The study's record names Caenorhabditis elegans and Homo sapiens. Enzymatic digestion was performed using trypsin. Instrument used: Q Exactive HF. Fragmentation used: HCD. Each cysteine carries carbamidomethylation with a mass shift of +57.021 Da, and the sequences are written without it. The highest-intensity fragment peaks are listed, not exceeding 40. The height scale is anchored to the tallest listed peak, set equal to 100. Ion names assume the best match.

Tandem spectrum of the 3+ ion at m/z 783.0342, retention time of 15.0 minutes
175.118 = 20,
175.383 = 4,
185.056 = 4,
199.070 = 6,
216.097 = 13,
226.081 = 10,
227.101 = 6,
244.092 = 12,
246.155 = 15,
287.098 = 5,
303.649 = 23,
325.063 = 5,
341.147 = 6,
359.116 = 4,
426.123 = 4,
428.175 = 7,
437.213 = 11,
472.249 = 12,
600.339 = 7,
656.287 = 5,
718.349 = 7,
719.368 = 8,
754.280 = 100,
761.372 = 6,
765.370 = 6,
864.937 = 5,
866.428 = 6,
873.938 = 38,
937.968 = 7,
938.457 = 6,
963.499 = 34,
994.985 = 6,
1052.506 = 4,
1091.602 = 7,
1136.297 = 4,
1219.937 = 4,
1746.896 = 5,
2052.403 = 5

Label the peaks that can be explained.
y1+ = 175.118, y2+ = 246.155, y4+ = 472.249, y5+ = 600.339, y8+ = 963.499, y9+ = 1091.602, y15++ = 873.938, y17++ = 937.968, y18++ = 994.985, y19++ = 1052.506, b2+ = 244.092, b3+ = 359.116, y15-H2O++ = 864.937, b2-H2O+ = 226.081, a2+ = 216.097, int PE = 227.101, int DNG = 287.098, int PEN = 341.147, int PENS = 428.175, int PENSVE = 656.287, int PHEKPE = 718.349

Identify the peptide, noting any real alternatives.
- NEDNGAPENSVEKPHEKPEAR, 0.99

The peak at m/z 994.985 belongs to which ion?
At m/z 994.985 the ion is y18++, which denotes the last 18 residues (NGAPENSVEKPHEKPEAR), charge 2+.

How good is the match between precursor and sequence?
The m/z should be 783.0352 in theory, so the error is -1.2 ppm.